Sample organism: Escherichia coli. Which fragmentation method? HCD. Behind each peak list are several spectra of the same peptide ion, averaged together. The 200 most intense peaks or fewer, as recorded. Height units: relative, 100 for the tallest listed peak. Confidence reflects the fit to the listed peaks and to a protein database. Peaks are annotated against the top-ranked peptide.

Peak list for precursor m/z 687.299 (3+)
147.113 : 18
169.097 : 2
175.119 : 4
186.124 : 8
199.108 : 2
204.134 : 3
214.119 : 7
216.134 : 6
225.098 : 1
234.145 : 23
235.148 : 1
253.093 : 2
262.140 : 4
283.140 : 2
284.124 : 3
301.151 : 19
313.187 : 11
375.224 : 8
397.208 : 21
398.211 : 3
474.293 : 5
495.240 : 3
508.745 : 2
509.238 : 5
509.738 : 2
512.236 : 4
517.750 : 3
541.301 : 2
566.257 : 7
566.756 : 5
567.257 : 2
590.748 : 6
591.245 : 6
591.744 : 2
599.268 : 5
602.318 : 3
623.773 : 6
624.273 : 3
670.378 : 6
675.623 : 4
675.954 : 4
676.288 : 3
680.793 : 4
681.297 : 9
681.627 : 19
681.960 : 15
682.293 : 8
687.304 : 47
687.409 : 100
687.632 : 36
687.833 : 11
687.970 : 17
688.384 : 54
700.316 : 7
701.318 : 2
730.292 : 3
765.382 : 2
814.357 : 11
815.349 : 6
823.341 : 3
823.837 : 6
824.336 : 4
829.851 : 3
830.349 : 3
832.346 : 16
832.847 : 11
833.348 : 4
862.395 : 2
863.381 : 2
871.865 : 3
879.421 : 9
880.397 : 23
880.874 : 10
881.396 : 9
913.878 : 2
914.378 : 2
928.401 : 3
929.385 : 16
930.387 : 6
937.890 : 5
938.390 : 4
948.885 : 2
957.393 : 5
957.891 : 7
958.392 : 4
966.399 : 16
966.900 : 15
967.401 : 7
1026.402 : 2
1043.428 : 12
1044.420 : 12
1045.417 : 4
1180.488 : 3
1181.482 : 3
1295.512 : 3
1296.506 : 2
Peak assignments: 147.113 = y1, 169.097 = b2-NH3, 186.124 = b2, 199.108 = y3++, 216.134 = y2-H2O, 225.098 = internal DH-CO, 234.145 = y2, 235.148 = y2 13C, 253.093 = internal DH, 283.140 = b3-H2O, 284.124 = b3-NH3, 301.151 = b3, 397.208 = y3, 398.211 = y3 13C, 509.238 = b9++, 509.738 = b9++ 13C, 512.236 = y4, 566.257 = b10++, 566.756 = b10++ 13C, 567.257 = b10++ 13C2, 590.748 = y10++, 591.245 = y10++ 13C, 591.744 = y10++ 13C2, 599.268 = y5, 602.318 = b6, 623.773 = b11++, 624.273 = b11++ 13C, 680.793 = b12++, 681.297 = prec-H2O+++, 681.627 = prec-NH3+++, 681.960 = prec-NH3+++ 13C, 682.293 = prec-NH3+++ 13C2, 687.304 = prec+++, 687.632 = prec+++ 13C, 687.970 = prec+++ 13C2, 700.316 = y6, 701.318 = y6 13C, 765.382 = b7, 814.357 = y7, 815.349 = y7 13C, 823.341 = b15-H2O++, 823.837 = b15-NH3++, 824.336 = b15-NH3++ 13C, 829.851 = y14++, 830.349 = y14++ 13C, 832.346 = b15++, 832.847 = b15++ 13C, 833.348 = b15++ 13C2, 862.395 = b8-H2O, 863.381 = b8-NH3, 871.865 = y15-NH3++, 880.397 = b8, 881.396 = b8 13C, 913.878 = b16++, 914.378 = b16++ 13C, 929.385 = y8, 930.387 = y8 13C, 937.890 = y16++, 938.390 = y16++ 13C, 948.885 = b17-NH3++, 957.393 = b17++, 957.891 = b17++ 13C, 958.392 = b17++ 13C2, 966.399 = y17++, 966.900 = y17++ 13C, 967.401 = y17++ 13C2, 1026.402 = y9-NH3, 1043.428 = y9, 1044.420 = y9 13C, 1045.417 = y9 13C2, 1180.488 = y10, 1181.482 = y10 13C, 1295.512 = y11, 1296.506 = y11 13C
Match: KGDTSLYDHNDNTSDYSK (confidence 99%)
PTMs: none
Chemical formula: C85H126N24O36
Bond coverage: 16 of 17